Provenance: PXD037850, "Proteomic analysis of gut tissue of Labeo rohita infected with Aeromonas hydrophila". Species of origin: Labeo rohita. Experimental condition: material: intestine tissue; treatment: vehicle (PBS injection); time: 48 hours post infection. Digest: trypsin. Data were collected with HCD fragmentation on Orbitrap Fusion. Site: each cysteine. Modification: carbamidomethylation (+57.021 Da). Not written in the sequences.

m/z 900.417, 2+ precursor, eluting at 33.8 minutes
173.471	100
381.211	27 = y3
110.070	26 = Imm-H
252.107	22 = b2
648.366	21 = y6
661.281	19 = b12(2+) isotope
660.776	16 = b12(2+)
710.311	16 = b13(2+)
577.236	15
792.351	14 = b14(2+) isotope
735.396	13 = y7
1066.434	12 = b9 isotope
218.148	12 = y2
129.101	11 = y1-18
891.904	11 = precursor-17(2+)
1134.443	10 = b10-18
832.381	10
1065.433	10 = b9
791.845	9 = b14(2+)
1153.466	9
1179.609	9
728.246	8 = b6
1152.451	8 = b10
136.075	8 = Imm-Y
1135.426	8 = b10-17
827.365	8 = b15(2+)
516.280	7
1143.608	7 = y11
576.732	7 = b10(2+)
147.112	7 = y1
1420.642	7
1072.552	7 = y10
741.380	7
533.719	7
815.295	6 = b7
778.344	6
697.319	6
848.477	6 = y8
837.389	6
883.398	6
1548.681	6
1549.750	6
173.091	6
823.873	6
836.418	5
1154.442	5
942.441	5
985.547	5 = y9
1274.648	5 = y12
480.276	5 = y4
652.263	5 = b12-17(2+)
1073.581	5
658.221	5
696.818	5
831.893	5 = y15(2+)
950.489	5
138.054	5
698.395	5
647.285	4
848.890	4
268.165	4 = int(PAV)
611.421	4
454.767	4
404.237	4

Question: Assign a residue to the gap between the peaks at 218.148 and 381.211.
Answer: Difference 163.063, in line with tyrosine (Y) (residue mass 163.063).

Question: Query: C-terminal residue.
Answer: Residue: lysine (K).

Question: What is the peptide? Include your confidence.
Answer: HNNCMASHLSPAVYAK
Reliability: high, 99%

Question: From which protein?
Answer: Creatine kinase U-type, mitochondrial (H4Q32_018390, A0ABQ8LC62), residues 214 to 229 (shared; other genes: 2).

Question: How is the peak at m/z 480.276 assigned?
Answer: Assignment for m/z 480.276: y4, i.e. the last 4 residues (VYAK), charge 1+.

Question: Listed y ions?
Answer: y1, y2, y3, y4, y6, y7, y8, y9, y10, y11, y12 and y15.